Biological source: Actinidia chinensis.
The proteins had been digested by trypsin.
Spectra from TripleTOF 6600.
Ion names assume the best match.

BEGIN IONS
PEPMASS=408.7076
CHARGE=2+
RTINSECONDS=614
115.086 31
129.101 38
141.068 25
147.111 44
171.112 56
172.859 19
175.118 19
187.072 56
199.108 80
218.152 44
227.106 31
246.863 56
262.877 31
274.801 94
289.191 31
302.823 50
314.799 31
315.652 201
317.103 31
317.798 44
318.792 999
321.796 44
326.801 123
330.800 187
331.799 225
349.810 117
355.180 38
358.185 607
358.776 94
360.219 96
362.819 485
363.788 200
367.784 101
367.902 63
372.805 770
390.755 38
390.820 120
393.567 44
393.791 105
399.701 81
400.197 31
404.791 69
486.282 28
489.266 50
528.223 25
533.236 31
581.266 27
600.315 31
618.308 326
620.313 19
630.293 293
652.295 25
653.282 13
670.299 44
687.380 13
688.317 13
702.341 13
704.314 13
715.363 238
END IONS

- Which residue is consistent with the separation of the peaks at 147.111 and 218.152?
  Spacing 71.041 -> alanine (A), residue mass 71.037.

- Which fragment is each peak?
  129.101 = y1-H2O, 147.111 = y1, 171.112 = a2, 199.108 = b2, 218.152 = y2, 289.191 = y3, 358.185 = y7++, 360.219 = y4, 399.701 = p-H2O++, 400.197 = p-NH3++, 489.266 = y5, 528.223 = b5, 581.266 = b6-H2O, 618.308 = y6, 652.295 = b7-H2O, 670.299 = b7, 715.363 = y7

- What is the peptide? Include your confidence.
  TPEEAAAK
Estimated probability: 99%
Alternatives: none close

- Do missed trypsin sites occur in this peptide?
  Missed cleavages: none.

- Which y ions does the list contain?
  y1, y2, y3, y4, y5, y6 and y7.

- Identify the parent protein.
  Alpha-L-arabinofuranosidase (CEY00_Acc07516, A0A2R6RCB0), residues 320 to 327.

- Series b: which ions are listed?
  b2, b5 and b7.